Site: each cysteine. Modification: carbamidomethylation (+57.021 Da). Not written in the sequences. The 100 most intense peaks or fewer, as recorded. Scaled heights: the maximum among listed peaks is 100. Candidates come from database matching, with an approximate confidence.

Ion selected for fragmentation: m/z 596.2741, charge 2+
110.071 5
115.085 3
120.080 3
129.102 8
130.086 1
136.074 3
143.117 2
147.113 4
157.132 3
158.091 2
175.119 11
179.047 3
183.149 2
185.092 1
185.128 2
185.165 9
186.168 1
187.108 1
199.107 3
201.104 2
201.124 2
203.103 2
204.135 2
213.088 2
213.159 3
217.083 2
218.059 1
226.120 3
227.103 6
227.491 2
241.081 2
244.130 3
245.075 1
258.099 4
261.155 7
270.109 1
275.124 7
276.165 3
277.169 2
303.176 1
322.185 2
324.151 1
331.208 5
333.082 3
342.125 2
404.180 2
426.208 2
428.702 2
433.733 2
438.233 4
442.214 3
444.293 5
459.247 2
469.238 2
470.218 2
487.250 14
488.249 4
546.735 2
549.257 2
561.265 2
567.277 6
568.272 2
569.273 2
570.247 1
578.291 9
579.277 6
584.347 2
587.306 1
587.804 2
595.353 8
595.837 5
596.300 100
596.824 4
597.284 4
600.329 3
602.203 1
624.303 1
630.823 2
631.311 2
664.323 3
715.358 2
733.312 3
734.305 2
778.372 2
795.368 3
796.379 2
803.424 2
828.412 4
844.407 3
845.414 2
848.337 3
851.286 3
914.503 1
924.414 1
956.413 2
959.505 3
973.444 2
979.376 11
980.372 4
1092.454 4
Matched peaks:
y1-H2O	129.102
y1-NH3	130.086
immonium Y	136.074
y1	147.113
a2	185.165
a2 iso1	186.168
y2-NH3	187.108
y2	204.135
b2	213.159
y9²⁺	546.735
y5	570.247
y6	733.312
y7	848.337
y8	979.376
y8 iso1	980.372
y9	1092.454
Candidates:
1. VIMDYESQGK with a sodium ion in place of a proton (+21.982 Da); the site is not settled (very likely, 90%)
Measured neutral mass: 1190.534 Da

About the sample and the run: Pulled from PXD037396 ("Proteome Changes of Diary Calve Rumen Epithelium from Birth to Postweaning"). Sample from Bos taurus. Protein cleavage by trypsin. Mass spectrometer: Q Exactive HF. Fragmentation method: HCD.